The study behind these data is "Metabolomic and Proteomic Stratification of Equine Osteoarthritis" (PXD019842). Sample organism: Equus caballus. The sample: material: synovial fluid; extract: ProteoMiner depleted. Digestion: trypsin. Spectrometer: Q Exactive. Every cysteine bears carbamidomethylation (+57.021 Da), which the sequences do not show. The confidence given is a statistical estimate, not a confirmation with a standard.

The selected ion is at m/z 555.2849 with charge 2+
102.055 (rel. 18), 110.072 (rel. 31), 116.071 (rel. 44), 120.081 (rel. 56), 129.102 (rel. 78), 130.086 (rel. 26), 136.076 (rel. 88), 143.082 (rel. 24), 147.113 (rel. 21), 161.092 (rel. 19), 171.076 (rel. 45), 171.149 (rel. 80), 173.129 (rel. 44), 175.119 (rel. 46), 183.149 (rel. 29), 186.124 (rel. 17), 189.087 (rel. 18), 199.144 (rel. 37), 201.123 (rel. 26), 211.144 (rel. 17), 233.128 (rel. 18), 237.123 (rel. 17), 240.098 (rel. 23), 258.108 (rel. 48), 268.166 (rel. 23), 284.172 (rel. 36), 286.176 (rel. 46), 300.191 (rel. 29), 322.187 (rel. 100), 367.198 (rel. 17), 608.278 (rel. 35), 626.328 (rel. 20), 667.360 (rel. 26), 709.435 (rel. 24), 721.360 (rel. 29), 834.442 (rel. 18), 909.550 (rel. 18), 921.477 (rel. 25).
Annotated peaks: 120.081 = immonium F | 161.092 = a(2) | 171.076 = b(2)-H2O | 175.119 = y(1) | 189.087 = b(2) | 258.108 = b(3)-H2O | 322.187 = y(2) | 608.278 = y(5) | 721.360 = y(6) | 834.442 = y(7) | 921.477 = y(8)
Call: STSLLNGDFR
Estimated confidence: firm, 99%
Other contenders: none found
Modifications: none; Chemical formula: C47H76N14O17; Precursor mass error: +3.6 ppm; Species: Equus caballus; Neutral mass: 1108.555 Da; Order taken from the database: S1-T2, N6-D8